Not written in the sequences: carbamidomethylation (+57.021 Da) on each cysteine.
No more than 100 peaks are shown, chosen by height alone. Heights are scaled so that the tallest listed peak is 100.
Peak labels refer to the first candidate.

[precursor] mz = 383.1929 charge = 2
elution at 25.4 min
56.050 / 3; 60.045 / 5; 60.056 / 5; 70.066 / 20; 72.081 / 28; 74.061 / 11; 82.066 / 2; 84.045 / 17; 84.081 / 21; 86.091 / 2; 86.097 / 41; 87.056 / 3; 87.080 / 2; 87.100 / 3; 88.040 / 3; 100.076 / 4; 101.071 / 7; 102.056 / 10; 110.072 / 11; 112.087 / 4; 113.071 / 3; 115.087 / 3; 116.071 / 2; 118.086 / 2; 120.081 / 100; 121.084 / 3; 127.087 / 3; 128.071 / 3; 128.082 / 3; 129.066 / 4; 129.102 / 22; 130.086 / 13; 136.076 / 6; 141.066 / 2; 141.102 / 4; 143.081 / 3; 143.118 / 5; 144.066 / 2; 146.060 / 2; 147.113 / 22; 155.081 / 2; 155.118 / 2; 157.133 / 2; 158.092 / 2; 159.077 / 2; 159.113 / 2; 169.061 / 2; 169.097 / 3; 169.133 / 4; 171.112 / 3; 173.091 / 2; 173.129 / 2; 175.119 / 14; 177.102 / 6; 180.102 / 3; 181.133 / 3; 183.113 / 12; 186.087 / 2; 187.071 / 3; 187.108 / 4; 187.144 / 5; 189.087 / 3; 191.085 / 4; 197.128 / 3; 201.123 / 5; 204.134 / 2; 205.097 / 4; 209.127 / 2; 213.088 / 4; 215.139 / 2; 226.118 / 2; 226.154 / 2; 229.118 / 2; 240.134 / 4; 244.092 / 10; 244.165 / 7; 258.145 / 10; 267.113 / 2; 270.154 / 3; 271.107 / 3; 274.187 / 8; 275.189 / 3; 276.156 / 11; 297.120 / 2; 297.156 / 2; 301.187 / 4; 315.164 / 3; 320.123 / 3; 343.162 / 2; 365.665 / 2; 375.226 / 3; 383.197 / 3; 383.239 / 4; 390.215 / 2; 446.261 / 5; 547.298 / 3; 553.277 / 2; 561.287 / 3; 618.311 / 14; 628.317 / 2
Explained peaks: 147.11 = y1 +K; 276.16 = y2 +E; 375.23 = y3 +V; 446.26 = y4 +A; 561.29 = y5 +D; 618.31 = y6 +G; 205.10 = b2 +FG; 320.12 = b3 +D; 129.10 = y1-H2O; 130.09 = y1-NH3; 258.15 = y2-H2O; 177.10 = a2; 244.09 = int GDA; 343.16 = int GDAV; 72.08 = V immonium; 84.05 = E-H2O immonium; 84.08 = K-NH3 immonium; 88.04 = D immonium; 102.06 = E immonium; 120.08 = F immonium; 121.08 = F immonium isotope
Plausible peptides: {"FGDAVEK": "near certain"}
Modifications: none | Molecular formula: C34H52N8O12 | Calculated monoisotopic mass: 764.3705 Da | Mass error: +1.0 ppm | Matched intensity: 48% | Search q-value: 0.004 | Precursor neutral mass: 764.371 Da

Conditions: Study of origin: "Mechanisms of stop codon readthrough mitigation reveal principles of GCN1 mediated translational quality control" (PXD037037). Species in the dataset: Caenorhabditis elegans and Homo sapiens. The protease here was trypsin. Instrument used: Q Exactive HF. Fragmentation used: HCD.